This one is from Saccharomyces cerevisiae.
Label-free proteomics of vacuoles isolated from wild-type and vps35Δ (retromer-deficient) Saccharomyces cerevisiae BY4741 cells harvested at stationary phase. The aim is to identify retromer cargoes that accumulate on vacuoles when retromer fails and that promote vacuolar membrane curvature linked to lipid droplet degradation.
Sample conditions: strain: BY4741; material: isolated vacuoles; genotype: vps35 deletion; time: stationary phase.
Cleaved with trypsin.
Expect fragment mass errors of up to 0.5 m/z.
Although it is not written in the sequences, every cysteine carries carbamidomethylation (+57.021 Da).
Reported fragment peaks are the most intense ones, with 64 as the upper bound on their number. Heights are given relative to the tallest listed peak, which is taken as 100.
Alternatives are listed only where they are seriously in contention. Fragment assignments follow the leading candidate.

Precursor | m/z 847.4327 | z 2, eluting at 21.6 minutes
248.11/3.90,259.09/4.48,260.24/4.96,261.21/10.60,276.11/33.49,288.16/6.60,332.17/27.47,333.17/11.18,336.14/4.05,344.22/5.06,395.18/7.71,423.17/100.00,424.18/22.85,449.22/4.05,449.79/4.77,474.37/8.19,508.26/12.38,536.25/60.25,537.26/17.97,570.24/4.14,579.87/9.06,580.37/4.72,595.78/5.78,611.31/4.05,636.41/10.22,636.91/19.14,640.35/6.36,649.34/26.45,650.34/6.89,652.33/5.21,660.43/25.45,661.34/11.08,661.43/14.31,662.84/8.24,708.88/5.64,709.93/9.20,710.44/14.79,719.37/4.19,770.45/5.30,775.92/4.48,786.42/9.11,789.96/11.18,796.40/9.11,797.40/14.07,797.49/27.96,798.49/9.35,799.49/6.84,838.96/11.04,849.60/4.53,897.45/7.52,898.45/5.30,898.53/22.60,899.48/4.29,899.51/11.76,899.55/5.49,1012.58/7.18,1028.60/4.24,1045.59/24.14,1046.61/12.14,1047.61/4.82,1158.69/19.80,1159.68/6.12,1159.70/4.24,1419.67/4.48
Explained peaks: a2 (248.11) | b2-NH3 (259.09) | y2 (260.24) | b2 (276.11) | a3 (395.18) | b3 (423.17) | b3+i (424.18) | y8²⁺ (449.79) | y4 (474.37) | a4 (508.26) | b4 (536.25) | b4+i (537.26) | y10²⁺ (579.87) | y11²⁺ (636.41) | b5 (649.34) | b5+i (650.34) | y6 (660.43) | y6+i (661.34) | y12²⁺ (709.93) | y13²⁺ (789.96) | b6 (796.40) | y7 (797.49) | y7+i (798.49) | b7 (897.45) | y8 (898.53) | y8+i (899.48) | y9-NH3 (1028.60) | y9 (1045.59) | y9+i (1046.61) | y10 (1158.69) | y10+i (1159.68)
Interpretation: DCFIIFTHGETLLK (high, 99%)
Modifications: only the fixed ones
Formula: C78H120N18O22S
Monoisotopic mass: 1692.8545 Da
Precursor mass error: -2.2 ppm
Cleavages seen: 10 of 13
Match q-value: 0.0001
From protein: V-type proton ATPase subunit a, Golgi isoform (STV1, P37296)
Organism: Saccharomyces cerevisiae
Measured neutral mass: 1692.851 Da
Stretches of unproven order: G9-E10, T11-L12, L13-K14